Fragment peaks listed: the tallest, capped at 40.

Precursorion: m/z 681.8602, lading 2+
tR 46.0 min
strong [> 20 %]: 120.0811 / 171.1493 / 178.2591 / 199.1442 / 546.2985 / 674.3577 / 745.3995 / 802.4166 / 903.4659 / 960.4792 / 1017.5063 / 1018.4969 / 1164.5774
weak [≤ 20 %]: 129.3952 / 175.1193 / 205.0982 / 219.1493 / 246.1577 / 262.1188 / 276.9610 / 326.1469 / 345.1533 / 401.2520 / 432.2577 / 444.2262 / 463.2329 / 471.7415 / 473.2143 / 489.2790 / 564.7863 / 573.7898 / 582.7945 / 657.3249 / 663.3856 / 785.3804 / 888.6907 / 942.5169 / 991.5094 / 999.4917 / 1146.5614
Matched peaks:
y1 +R	175.1193
y2 +A	246.1577
y4 +SV	432.2577
y5 +G	489.2790
y6 +G	546.2985
y7 +Q	674.3577
y8 +A	745.3995
y9 +G	802.4166
y10 +T	903.4659
y11 +G	960.4792
y12 +G	1017.5063
y13 +F	1164.5774
y13 2+	582.7945
b2 +VV	199.1442
b12	1018.4969
y7-NH3	657.3249
y11-H2O 2+	471.7415
y12-H2O	999.4917
y13-H2O	1146.5614
y13-H2O 2+	573.7898
a2	171.1493
internal FG	205.0982
internal FGG	262.1188
imm. F	120.0811
Putative peptide: VVFGGTGAQGGSVAR 0.99
Mods: none
Calculated monoisotopic mass: 1361.7052 Da
Precursor mass error: +0.5 ppm
Share of listed intensity explained: 88%
Source protein: NmrA-like family domain-containing protein 1 (NMRAL1, Q9HBL8)
Location: 8-22
Organism: Homo sapiens
Measured neutral mass: 1361.706 Da
Residues whose order the peaks leave open: none

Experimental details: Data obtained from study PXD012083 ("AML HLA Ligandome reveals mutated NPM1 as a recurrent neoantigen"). The specimen is from Homo sapiens. Recorded for this sample: clinical group: acute myeloid leukemia; extract: HLA-bound peptides (immunoprecipitation). Digestion: none; peptides measured without protease treatment. Which fragmentation method? HCD.